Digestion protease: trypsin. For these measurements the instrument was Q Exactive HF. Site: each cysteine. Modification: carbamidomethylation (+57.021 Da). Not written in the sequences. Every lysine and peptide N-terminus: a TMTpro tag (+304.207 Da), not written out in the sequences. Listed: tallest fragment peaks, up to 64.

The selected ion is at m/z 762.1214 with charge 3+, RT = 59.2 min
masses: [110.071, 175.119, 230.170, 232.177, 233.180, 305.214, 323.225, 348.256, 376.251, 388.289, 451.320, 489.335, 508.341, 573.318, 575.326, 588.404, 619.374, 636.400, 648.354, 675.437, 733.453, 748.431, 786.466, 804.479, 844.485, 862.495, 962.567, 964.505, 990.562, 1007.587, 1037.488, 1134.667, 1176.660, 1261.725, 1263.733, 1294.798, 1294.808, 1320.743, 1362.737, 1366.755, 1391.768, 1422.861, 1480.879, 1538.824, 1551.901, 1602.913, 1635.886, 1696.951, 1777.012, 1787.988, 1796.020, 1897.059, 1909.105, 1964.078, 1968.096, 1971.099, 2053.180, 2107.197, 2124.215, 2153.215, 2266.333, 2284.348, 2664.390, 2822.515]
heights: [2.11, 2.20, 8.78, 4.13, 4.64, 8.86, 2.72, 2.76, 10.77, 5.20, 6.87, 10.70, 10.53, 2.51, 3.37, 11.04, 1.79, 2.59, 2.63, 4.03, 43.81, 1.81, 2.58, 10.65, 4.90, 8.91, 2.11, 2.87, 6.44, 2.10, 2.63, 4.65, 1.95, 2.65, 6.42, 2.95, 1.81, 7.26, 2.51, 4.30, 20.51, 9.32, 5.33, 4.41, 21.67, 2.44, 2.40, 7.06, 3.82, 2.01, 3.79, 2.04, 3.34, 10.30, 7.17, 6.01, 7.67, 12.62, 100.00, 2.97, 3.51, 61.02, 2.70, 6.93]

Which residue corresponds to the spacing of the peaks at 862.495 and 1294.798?
The peaks are 432.303 apart, matching lysine (K) with a TMTpro tag with residue mass 432.302.

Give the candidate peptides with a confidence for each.
1. ALVSEWKEPQGK (very high, 99%)

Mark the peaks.
305.214 whole tag
348.256 a1+
376.251 b1+
451.320 y1+
489.335 b2+
508.341 y2+
588.404 b3+
619.374 y3-NH3+
636.400 y3+
675.437 b4+
733.453 y4+
748.431 EWK internal
786.466 b5-H2O+
804.479 b5+
844.485 y5-H2O+
862.495 y5+
962.567 a6+
990.562 b6+
1294.798 y6+
1422.861 b7+
1480.879 y7+
1551.901 b8+
1696.951 y9+
1777.012 b10+
1796.020 y10+
1909.105 y11+
2284.348 precursor+